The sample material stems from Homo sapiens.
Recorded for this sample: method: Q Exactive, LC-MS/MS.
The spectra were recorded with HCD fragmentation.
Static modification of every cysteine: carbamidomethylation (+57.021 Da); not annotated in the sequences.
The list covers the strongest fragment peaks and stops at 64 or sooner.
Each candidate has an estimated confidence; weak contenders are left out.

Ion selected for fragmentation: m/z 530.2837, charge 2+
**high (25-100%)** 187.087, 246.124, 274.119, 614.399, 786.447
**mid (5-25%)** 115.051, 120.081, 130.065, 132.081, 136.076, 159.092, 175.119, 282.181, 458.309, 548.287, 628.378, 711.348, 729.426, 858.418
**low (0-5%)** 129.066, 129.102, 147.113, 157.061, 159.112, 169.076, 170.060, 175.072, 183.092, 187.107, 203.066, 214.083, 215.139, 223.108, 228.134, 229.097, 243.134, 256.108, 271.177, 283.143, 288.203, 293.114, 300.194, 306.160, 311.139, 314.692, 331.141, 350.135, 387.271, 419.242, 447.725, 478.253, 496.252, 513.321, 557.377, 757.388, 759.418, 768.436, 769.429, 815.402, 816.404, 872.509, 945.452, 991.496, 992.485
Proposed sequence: SWGDGVAVLR
Conf.: almost certain
Elemental formula: C47H74N14O14
Calculated monoisotopic mass: 1058.5509 Da
Matched intensity: 57%
Backbone bonds with an ion: 8 of 9
Precursor neutral mass: 1058.553 Da
Identified fragments: 159.092 imm. W; 175.119 y(1)+; 228.134 internal GVA; 246.124 a(2)+; 256.108 b(2)-H2O+; 271.177 y(2)-NH3+; 274.119 b(2)+; 288.203 y(2)+; 331.141 b(3)+; 387.271 y(3)+; 458.309 y(4)+; 478.253 y(9)-NH3++; 557.377 y(5)+; 614.399 y(6)+; 729.426 y(7)+; 768.436 y(8)-H2O+; 786.447 y(8)+